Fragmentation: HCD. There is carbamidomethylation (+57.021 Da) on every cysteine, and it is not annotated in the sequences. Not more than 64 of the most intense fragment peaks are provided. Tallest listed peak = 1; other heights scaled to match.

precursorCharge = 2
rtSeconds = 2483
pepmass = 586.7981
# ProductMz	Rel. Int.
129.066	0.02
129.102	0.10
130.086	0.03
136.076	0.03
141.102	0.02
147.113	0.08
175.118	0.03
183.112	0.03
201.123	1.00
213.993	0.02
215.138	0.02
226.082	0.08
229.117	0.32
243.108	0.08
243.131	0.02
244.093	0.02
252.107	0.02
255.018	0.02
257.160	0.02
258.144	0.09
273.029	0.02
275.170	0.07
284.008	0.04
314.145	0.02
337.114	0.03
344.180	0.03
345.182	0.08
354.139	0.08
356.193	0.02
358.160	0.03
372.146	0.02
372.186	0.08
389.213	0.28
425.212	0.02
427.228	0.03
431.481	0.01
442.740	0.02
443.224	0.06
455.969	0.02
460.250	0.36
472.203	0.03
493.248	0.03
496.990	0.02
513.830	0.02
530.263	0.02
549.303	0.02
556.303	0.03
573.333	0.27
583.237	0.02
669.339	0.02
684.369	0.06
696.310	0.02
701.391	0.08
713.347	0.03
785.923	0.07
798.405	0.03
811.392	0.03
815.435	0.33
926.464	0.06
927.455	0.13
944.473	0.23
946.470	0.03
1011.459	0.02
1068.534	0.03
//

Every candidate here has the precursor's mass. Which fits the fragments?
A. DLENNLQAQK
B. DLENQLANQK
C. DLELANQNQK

DLENQLANQK, option B. Matches (b and y ions) = 8 for A, 12 for B and 7 for C.

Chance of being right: 99%
Ion assignments:
201.123,a2
460.250,y4
815.435,y7
229.117,b2
389.213,y3
573.333,y5
944.473,y8
927.455,y8-NH3
129.102,y1-H2O
258.144,y2-NH3
243.108,int NQ
226.082,int EN-H2O
701.391,y6
147.113,y1
372.186,y3-NH3
275.170,y2
684.369,y6-NH3
926.464,y8-H2O
443.224,y4-NH3
798.405,y7-NH3
713.347,b6
472.203,b4
358.160,b3
130.086,y1-NH3
427.228,int NQLA
556.303,y5-NH3
583.237,b5-NH3
244.093,int EN
257.160,y2-H2O
356.193,int NQL
243.131,int LE
215.138,int LE-CO
314.145,int ANQ